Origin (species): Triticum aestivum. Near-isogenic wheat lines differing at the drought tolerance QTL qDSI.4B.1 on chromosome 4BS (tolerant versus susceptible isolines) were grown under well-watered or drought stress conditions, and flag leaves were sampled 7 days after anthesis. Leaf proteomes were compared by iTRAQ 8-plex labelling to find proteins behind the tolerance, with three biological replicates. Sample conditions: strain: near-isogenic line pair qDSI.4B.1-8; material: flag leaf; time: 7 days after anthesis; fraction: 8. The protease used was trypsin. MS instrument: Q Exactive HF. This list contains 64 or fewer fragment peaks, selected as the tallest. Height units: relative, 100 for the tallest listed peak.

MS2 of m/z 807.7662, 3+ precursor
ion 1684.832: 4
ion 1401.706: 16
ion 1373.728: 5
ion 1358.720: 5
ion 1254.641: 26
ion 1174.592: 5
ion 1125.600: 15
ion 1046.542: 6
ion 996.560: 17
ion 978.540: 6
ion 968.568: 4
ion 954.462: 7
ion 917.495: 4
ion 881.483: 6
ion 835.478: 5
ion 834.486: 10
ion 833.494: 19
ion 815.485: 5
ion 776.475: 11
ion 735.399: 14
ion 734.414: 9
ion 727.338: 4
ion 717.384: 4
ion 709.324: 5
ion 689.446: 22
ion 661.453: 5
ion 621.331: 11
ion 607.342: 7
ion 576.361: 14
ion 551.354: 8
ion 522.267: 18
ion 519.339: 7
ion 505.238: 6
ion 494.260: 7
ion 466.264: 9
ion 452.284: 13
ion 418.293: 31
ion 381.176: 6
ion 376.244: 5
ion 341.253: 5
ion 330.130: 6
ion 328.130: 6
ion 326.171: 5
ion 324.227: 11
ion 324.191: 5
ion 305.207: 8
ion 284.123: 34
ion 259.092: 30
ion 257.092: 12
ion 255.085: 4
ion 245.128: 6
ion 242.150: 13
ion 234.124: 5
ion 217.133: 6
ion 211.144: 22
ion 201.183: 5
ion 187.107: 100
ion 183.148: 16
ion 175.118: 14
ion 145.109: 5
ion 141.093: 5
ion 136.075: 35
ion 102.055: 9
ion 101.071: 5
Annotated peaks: 187.11 -> y2 +PA, 418.29 -> b1 +(+304.21)-I, 519.34 -> b2 +T, 576.36 -> b3 +G, 689.45 -> b4 +I, 776.48 -> b5 +S, 833.49 -> b6 +G, 996.56 -> b7 +Y, 1125.60 -> b8 +E, 1254.64 -> b9 +E, 1401.71 -> b10 +F, 1684.83 -> b13 +PAD, 815.49 -> b6-H2O, 978.54 -> b7-H2O, 661.45 -> a4, 968.57 -> a7, 183.15 -> PI-CO internal, 211.14 -> PI internal, 217.13 -> FP-CO internal, 242.15 -> LQ internal, 245.13 -> FP internal, 259.09 -> EE internal, 284.12 -> PAD internal, 324.23 -> PIL internal, 326.17 -> DPI internal, 381.18 -> PADP internal, 452.28 -> PILQ internal, 494.26 -> PADPI internal, 551.35 -> PILQV internal, 607.34 -> PADPIL internal, 101.07 -> imm Q, 102.06 -> imm E, 136.08 -> imm Y
Candidate peptides: {"(+304.21)-ITGISGYEEFPADPILQVPA": 0.99}
Molecular formula: C105[13C]7H173N24[15N]O34
Monoisotopic mass: 2420.2782 Da
Error: -0.6 ppm
Cleavages seen: 12 of 19
Precursor neutral mass: 2420.277 Da
Residues whose order the peaks leave open: P11-D13, P14-V18, P19-A20